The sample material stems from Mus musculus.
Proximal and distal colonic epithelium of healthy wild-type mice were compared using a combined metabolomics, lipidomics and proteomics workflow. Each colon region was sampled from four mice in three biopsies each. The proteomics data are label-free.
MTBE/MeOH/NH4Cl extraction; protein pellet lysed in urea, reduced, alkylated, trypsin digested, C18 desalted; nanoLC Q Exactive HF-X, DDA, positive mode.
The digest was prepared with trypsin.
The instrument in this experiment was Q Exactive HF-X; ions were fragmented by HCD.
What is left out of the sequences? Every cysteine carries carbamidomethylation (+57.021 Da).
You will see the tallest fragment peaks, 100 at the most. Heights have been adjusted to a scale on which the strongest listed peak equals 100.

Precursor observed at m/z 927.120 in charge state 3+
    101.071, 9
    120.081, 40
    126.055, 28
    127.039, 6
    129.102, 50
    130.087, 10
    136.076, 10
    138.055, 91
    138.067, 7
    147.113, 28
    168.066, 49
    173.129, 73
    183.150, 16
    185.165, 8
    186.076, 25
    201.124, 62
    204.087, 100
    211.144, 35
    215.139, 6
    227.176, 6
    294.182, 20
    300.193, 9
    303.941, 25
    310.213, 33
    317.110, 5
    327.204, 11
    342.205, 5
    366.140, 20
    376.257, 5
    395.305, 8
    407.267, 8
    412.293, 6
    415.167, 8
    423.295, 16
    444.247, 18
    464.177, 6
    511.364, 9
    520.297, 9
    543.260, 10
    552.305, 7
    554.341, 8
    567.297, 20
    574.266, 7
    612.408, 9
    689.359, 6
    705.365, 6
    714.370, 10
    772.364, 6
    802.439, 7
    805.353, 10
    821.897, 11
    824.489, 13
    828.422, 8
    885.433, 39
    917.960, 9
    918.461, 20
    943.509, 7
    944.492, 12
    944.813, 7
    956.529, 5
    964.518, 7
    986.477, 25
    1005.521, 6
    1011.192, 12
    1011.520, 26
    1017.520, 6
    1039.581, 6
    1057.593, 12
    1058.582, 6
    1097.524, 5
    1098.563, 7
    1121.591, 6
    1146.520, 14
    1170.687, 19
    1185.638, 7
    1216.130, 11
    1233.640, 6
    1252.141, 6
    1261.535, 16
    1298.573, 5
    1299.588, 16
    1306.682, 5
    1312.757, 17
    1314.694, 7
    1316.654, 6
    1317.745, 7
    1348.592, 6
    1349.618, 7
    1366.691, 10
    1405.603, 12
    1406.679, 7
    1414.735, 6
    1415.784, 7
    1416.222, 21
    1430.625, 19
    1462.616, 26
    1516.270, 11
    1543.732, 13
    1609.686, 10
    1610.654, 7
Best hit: VKAVLTSQETLFGGSDCTGNFCLFK
Probability correct: 99%
Formula: C122H191N31O39S2 | Calculated mass: 2778.3357 Da | Matched intensity: 32% | Bond coverage: 18 of 24 | Species: Mus musculus | Order not fixed by the main ion series: V1-L5, S7-E9
Ion assignments: 129.102 y1-H2O | 120.081 Imm-F | 885.433 y7 | 211.144 b2-NH3 | 147.113 y1 | 1462.616 y13 | 986.477 y8 | 567.297 y4 | 294.182 y2 | 1170.687 b11 | 1261.535 y10 | 1146.520 y9 | 1405.603 y12 | 1057.593 b10 | 1609.686 y14 | 130.087 y1-NH3 | 805.353 y14^2 | 714.370 y5 | 511.364 b5 | 612.408 b6 | 101.071 Imm-Q | 520.297 b10-H2O^2 | 407.267 y3 | 828.422 y6 | 1317.745 b12 | 1348.592 y11 | 1414.735 b14-NH3 | 412.293 internal KAVL | 1039.581 b10-H2O | 956.529 b9 | 317.110 internal GGSD